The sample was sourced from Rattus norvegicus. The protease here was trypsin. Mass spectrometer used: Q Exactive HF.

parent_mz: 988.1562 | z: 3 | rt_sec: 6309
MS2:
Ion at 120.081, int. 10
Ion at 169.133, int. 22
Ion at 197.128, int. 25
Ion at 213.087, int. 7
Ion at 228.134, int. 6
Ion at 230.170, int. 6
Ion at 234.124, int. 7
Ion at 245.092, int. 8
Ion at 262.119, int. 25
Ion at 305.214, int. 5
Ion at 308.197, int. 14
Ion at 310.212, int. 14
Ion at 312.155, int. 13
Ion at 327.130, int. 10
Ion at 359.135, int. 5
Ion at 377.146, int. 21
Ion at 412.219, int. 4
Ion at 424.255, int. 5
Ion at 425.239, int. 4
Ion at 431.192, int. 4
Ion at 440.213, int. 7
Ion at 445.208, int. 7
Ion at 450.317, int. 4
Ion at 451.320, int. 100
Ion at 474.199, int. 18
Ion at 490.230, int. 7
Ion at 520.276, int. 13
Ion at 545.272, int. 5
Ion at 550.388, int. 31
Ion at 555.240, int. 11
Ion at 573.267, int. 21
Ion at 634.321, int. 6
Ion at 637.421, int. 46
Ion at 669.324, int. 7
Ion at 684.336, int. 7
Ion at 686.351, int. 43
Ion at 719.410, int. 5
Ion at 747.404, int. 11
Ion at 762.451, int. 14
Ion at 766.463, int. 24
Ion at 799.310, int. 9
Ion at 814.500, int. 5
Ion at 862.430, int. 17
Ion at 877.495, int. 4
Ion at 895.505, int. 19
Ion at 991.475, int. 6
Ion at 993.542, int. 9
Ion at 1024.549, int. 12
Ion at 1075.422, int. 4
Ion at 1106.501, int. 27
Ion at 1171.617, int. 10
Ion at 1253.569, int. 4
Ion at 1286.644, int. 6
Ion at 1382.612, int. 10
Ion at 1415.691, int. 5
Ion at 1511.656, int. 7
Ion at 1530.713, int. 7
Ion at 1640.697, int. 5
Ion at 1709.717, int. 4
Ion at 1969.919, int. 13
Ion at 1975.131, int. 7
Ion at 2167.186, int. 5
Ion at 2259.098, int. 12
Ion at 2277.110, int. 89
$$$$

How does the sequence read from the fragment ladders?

In neutral form, the 3+ precursor at m/z 988.1562 has a mass of 2961.447 Da.

From a start of water plus a proton (19.018), the y ions read from the C-terminal end:
y1 451.320: +432.302 = K(+304.21)
y2 550.388: +99.068 = V
y3 637.421: +87.033 = S
y4 766.463: +129.042 = E
y5 895.505: +129.042 = E
y6 1024.549: +129.044 = E
y7 1171.617: +147.068 = F
y8 1286.644: +115.027 = D
y9 1415.691: +129.047 = E
y10 1530.713: +115.022 = D
y? 1969.919: +439.206 = a gap (residues unknown)
y? 2277.110: +307.191 = a gap (residues unknown)
Step from the final y ion to the whole peptide (MH+): 685.34 = a gap (residues unknown)

From a start of one proton (1.007), the b ions read from the N-terminal end:
b2 262.119: +261.112 = a gap, perhaps F + N
b3 377.146: +115.027 = D
b4 474.199: +97.053 = P
b5 573.267: +99.068 = V
b6 686.351: +113.084 = L/I
b? 993.542: +307.191 = a gap (residues unknown)

Putting the steps together: <gap 261.112>DPVL<gap 307.191><gap 439.206>DEDFEEESVK[+304.2071]. This is not a full sequence. I and L are not distinguished.

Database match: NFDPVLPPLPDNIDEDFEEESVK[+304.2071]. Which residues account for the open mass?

261.112 Da is NF, whose residues add up to 261.111.
307.191 Da is PPL, whose residues add up to 307.190.
439.206 Da is PDNI, whose residues add up to 439.207.
Peptide mass: 2961.446 Da (calculated).

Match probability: 0.99
What each peak is: 451.320 [y1], 2277.110 [y17], 637.421 [y3], 686.351 [b6], 550.388 [y2], 197.128 [PV internal], 262.119 [b2], 766.463 [y4], 169.133 [PV-28 internal], 573.267 [b5], 377.146 [b3], 895.505 [y5], 474.199 [b4], 310.212 [y3-18^2], 308.197 [LPP internal], 312.155 [DPV internal], 520.276 [PPLPD internal], 1969.919 [y14], 1024.549 [y6], 2259.098 [y17-18], 555.240 [PDNID internal], 1171.617 [y7], 120.081 [Imm-F], 327.130 [PDN internal], 993.542 [b9], 245.092 [b2-17], 669.324 [b6-17], 234.124 [a2], 1530.713 [y10], 440.213 [LPDN internal], 213.087 [DP internal], 634.321 [PPLPDN internal], 228.134 [NI internal], 1286.644 [y8], 1415.691 [y9], 545.272 [a5], 359.135 [b3-18], 305.214 [tag ion], 877.495 [y5-18], 425.239 [DPVL internal]